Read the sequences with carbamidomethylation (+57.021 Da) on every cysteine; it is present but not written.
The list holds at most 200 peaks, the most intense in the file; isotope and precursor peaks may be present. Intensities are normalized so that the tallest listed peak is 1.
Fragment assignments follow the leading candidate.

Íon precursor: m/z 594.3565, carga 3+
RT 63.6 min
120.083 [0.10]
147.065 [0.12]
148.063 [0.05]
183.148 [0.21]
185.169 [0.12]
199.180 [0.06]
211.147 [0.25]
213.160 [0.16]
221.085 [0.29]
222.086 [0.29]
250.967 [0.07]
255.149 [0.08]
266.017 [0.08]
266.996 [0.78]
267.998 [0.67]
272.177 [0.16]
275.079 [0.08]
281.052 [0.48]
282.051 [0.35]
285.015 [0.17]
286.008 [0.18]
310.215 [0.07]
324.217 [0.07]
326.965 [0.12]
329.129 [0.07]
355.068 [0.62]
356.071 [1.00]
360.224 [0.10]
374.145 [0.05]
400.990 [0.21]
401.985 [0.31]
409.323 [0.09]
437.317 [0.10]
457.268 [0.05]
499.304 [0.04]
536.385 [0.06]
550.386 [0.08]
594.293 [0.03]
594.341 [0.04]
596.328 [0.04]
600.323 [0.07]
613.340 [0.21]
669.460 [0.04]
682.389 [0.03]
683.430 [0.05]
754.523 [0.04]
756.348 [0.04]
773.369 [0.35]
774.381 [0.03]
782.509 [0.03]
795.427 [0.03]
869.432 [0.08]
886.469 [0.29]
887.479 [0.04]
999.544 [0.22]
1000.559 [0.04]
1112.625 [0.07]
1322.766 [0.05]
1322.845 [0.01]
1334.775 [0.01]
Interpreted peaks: 272.177 is y(2), 499.304 is y(4), 613.340 is y(5), 773.369 is y(6), 886.469 is y(7), 999.544 is y(8), 1112.625 is y(9), 1322.766 is y(11), 213.160 is b(2), 360.224 is b(3), 782.509 is b(7), 255.149 is y(2)-NH3, 756.348 is y(6)-NH3, 869.432 is y(7)-NH3, 754.523 is a(7), 310.215 is int VPL, 120.083 is imm. F, 887.479 is y(7) 13C
Match: LVFVPLLLLCNVQPR [confident, 99%]
Mods: only the fixed ones
Calculated monoisotopic mass: 1780.0433 Da
Precursor mass error: +2.4 ppm
Matched intensity: 22%
Bonds covered: 10 of 14
Taxon: Oryctolagus cuniculus
Observed mass: 1780.048 Da
Order not shown by the fragments: L1-V2, P5-L6, V12-Q13, P14-R15

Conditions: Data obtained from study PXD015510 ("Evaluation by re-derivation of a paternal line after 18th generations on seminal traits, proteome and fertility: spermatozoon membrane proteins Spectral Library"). The sample material stems from Oryctolagus cuniculus cuniculus. Peptides were produced with trypsin as the protease. The spectra were recorded on TripleTOF 5600.